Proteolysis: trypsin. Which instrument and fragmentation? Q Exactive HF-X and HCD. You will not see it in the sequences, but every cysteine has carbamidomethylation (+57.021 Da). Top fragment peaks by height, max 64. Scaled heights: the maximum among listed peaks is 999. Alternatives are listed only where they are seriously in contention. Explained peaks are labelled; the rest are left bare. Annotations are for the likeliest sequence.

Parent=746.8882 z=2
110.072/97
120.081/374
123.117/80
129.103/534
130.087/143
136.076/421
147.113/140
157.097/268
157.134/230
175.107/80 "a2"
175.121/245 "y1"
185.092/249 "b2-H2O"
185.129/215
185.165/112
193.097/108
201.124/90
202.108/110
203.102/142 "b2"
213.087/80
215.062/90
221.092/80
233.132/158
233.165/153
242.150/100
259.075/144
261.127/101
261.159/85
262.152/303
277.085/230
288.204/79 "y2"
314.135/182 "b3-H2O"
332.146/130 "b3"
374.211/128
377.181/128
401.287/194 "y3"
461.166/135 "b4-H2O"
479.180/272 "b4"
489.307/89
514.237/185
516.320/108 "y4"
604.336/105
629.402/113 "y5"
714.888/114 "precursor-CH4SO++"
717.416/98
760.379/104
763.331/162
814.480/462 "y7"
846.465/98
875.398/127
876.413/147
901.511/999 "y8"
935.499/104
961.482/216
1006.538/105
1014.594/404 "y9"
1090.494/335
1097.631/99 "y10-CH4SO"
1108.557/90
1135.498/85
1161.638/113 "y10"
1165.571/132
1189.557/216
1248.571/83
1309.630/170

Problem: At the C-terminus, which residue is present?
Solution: Arginine, R.

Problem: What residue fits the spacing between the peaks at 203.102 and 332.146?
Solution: For a gap of 129.044, the match is glutamate (E), with residue mass 129.043.

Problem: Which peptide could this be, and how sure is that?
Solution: TTEM(ox)ISGQLDLLR
Estimated confidence: 99%
Could also be: none
Likely interfering peptide: GVLGYEDSEVVSQDFVHDSR/3 at m/z 746.68, with b2 157.097, y2 262.152, y3 377.181, y4 514.237, y6 760.379, y7 875.398, y9 1090.494, y10 1189.557